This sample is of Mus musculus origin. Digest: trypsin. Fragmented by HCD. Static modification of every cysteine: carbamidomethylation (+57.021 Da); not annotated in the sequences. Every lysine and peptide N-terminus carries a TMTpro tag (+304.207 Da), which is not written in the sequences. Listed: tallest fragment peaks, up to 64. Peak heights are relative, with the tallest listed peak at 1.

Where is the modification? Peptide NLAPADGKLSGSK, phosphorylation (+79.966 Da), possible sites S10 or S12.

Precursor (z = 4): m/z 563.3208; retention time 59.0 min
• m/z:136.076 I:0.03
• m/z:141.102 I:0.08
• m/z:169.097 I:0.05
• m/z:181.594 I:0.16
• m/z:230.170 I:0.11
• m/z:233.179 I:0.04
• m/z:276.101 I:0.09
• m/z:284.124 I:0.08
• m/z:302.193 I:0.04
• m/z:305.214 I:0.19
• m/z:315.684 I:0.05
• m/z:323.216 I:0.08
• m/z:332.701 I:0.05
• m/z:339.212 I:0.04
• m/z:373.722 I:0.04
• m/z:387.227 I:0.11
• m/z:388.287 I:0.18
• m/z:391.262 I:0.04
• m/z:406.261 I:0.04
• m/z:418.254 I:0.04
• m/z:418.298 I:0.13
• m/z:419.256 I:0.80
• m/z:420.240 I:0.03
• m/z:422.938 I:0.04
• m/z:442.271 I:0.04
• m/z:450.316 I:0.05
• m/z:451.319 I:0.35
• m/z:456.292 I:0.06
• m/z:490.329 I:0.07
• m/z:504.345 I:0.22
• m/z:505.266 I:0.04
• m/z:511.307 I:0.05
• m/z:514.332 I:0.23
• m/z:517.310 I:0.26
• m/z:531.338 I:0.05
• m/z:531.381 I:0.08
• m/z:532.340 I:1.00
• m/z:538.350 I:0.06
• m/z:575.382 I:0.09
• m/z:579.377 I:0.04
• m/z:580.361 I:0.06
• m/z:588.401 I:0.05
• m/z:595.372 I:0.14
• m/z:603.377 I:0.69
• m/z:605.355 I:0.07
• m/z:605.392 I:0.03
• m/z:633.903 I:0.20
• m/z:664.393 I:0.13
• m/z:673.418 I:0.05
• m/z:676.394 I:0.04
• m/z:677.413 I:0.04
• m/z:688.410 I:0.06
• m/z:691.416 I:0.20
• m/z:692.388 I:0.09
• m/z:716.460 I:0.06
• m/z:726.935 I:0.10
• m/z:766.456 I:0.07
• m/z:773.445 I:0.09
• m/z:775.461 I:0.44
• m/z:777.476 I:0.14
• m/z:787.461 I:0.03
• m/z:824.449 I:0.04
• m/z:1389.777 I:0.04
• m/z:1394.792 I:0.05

The modification is assigned to S10: NLAPADGKLS[Phospho]GSK. S10 accounts for y2 at 538.350 and y3 at 595.372, which S12 cannot do.

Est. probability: 0.99
Peaks accounted for: 451.319: y1, 538.350: y2, 595.372: y3, 824.449: y10²⁺, 419.256: b1, 532.340: b2, 603.377: b3, 688.410: b8²⁺, 664.393: y4-H3PO4, 332.701: y4-H3PO4²⁺, 777.476: y5-H3PO4, 605.392: y6-H3PO4²⁺, 633.903: y7-H3PO4²⁺, 691.416: y8-H3PO4²⁺, 726.935: y9-H3PO4²⁺, 775.461: y10-H3PO4²⁺, 514.332: b2-H2O, 391.262: a1, 504.345: a2, 575.382: a3, 141.102: AP-CO internal, 169.097: AP internal, 284.124: PAD internal, 490.329: GK internal, 605.355: DGK internal, 676.394: ADGK internal, 773.445: PADGK internal, 305.214: tag ion